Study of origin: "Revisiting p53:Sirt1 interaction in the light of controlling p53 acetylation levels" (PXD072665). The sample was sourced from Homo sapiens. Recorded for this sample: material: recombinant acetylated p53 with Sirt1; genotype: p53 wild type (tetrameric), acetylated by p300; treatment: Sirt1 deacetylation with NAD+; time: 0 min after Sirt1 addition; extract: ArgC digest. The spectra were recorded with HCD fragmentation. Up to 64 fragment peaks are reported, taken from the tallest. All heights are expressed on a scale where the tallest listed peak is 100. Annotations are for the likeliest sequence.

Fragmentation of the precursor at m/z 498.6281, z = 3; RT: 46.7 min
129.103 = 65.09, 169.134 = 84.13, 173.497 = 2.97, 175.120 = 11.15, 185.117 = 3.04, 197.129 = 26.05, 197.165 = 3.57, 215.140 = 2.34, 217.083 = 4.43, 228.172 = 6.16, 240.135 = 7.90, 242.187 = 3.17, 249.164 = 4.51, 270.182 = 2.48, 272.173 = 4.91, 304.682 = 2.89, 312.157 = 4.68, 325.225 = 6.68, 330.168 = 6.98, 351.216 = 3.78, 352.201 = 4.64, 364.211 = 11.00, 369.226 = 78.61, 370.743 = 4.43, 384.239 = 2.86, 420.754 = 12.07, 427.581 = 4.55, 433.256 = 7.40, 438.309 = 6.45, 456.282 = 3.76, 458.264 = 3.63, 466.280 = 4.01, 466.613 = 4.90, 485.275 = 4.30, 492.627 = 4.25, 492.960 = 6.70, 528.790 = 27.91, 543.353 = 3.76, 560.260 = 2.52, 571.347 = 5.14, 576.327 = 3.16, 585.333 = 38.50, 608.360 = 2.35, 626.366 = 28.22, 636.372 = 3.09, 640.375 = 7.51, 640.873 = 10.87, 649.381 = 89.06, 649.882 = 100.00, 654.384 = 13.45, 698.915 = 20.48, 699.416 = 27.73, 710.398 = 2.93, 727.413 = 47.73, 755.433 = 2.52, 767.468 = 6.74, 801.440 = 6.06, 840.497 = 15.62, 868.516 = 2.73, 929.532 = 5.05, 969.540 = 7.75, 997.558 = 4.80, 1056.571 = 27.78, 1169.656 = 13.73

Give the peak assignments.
{"a_2": 169.13, "y_1": 175.12, "y_3²⁺": 185.12, "b_2": 197.13, "IT internal": 215.14, "SE internal": 217.08, "VK internal": 228.17, "KL internal": 242.19, "y_4²⁺": 249.16, "y_2": 272.17, "y_5-H2O²⁺": 304.68, "LSE-H2O internal": 312.16, "b_3": 325.23, "LSE internal": 330.17, "y_3-H2O": 351.22, "y_3-NH3": 352.20, "y_6²⁺": 364.21, "y_3": 369.23, "b_7²⁺": 384.24, "y_7²⁺": 420.75, "y_11³⁺": 433.26, "b_4": 438.31, "KLSE internal": 458.26, "y_12³⁺": 466.28, "y_12³⁺ iso1": 466.61, "y_8²⁺": 485.28, "prec-H2O³⁺": 492.63, "prec-H2O³⁺ iso1": 492.96, "y_9²⁺": 528.79, "y_10-H2O²⁺": 576.33, "y_10²⁺": 585.33, "y_5-H2O": 608.36, "y_5": 626.37, "b_6-H2O": 636.37, "y_11-H2O²⁺": 640.38, "y_11-NH3²⁺": 640.87, "y_11²⁺": 649.38, "y_11²⁺ iso1": 649.88, "b_6": 654.38, "y_12²⁺": 698.92, "y_12²⁺ iso1": 699.42, "y_6": 727.41, "b_7": 767.47, "y_7": 840.50, "b_8": 868.52, "y_8": 969.54, "b_9": 997.56, "y_9": 1056.57, "y_10": 1169.66}

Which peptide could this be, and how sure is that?
PVKLSEITEKPPR - 0.99